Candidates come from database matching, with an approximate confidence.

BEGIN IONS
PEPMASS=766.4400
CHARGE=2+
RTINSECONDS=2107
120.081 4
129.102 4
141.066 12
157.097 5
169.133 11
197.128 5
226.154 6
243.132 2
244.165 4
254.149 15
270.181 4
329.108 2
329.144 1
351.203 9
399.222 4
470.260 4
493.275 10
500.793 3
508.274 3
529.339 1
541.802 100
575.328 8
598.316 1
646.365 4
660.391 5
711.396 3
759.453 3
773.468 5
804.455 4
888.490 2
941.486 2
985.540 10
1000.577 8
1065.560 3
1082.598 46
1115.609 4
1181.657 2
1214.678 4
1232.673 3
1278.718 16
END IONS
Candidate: (+43.01)-PLPVPPELAPFVGR (0.99)
PTMs: carbamylation on the N-terminus
Chemical formula: C73H114N18O18
Calculated monoisotopic mass: 1530.8558 Da
Mass error: +6.3 ppm
Intensity explained: 82%
Backbone bonds with an ion: 9 of 13
From protein: BAR/IMD domain-containing adapter protein 2 (BAIAP2, Q9UQB8)
Residues: 276-289
Species: Homo sapiens
Precursor neutral mass: 1530.865 Da
Order not fixed by the main ion series: P10-R14
Fragment annotation: 575.33 y5; 646.37 y6; 759.45 y7; 888.49 y8; 985.54 y9; 493.28 y9^2; 1082.60 y10; 541.80 y10^2; 1181.66 y11; 1278.72 y12; 141.07 b1; 254.15 b2; 351.20 b3; 1065.56 y10-NH3; 226.15 a2; 129.10 internal VG-CO; 157.10 internal VG; 169.13 internal PV-CO; 197.13 internal PV; 243.13 internal EL; 508.27 internal PPELA; 120.08 F immonium

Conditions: The sample was obtained from Homo sapiens. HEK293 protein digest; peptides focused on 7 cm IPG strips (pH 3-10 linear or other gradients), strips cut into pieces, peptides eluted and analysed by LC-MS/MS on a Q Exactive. Sample conditions: run type: fraction series; strain: HEK293; material: cells; fraction: 03. Peptides were generated by digestion with trypsin. These are HCD spectra.